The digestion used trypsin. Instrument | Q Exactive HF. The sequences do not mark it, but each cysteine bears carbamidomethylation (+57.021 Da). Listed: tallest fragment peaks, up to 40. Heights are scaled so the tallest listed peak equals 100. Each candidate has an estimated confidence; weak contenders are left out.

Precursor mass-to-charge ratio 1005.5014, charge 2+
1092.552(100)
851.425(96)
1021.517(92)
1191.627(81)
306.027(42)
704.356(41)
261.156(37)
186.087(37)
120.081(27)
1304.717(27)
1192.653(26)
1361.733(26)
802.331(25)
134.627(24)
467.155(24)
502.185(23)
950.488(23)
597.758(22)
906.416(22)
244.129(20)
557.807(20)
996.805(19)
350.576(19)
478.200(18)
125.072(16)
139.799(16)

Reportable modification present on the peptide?
No modifications to list.

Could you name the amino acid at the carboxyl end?
The residue is lysine (K).

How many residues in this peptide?
A total of 19 residues.

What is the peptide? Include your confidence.
ANNSDFGLVAAVFTNDINK
Conf.: 0.99

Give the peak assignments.
immonium F: 120.081
b2: 186.087
y2-NH3: 244.129
y2: 261.156
b5: 502.185
y6: 704.356
b8-NH3: 802.331
y7: 851.425
y8: 950.488
y9: 1021.517
y10: 1092.552
y11: 1191.627
y12: 1304.717
y13: 1361.733